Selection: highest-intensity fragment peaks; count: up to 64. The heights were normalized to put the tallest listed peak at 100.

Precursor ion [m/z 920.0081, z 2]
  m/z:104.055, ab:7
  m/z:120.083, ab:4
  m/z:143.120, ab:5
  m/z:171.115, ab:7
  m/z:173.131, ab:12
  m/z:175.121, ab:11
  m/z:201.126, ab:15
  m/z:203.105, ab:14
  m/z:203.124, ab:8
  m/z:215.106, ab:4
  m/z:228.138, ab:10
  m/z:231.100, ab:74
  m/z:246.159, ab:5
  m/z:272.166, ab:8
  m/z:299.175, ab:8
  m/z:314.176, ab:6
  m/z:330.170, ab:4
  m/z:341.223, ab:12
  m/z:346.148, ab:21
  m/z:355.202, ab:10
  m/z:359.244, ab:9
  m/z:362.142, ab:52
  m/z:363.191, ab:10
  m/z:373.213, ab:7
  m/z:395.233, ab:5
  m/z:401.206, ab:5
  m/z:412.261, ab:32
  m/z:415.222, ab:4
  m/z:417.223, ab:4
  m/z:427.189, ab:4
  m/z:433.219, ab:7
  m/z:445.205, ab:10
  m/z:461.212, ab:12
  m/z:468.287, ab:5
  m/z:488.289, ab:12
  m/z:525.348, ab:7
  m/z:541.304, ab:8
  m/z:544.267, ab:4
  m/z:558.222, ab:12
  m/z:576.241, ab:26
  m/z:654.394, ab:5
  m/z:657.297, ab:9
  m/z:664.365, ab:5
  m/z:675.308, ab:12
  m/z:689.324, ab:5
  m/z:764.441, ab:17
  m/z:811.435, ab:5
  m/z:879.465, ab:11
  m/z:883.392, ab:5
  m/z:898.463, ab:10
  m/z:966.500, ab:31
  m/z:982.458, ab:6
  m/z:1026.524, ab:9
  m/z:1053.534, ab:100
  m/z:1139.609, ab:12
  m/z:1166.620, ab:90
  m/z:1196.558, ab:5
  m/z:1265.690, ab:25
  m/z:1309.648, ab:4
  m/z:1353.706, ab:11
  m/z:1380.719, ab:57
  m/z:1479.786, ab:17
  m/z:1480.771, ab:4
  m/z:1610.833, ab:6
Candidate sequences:
1) TVATIDVLQSFSTISEK - 90%
Modified residues: none
Monoisotopic mass: 1837.9673 Da
Mass error: +18.7 ppm
Intensity explained: 13%
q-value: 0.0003
From protein: DNA mismatch repair protein MutS (mutS, A0AAW8R8V5)
Protein positions: 542-558
Taxon: Carnobacterium divergens
Precursor neutral mass: 1838.002 Da
Annotated peaks:
m/z 201.126: b2
m/z 173.131: a2
m/z 1139.609: y10
m/z 1353.706: y12
m/z 898.463: y8
m/z 363.191: y3
m/z 355.202: b4-H2O
m/z 1026.524: y9
m/z 272.166: b3
m/z 373.213: b4
m/z 468.287: b5-H2O
m/z 664.365: y6
m/z 811.435: y7
m/z 120.083: F immonium

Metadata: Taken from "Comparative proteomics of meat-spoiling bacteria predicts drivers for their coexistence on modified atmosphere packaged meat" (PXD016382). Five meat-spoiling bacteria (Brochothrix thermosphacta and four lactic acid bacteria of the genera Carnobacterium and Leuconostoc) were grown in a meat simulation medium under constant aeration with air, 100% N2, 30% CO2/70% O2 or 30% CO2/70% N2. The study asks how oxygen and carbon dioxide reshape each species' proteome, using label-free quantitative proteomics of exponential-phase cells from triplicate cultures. Conditions of this sample: material: bacterial cells; medium: meat simulation medium; time: exponential growth phase. The protein sample was treated with trypsin for digestion. The spectra come from Q Exactive HF-X, and fragmentation was by HCD.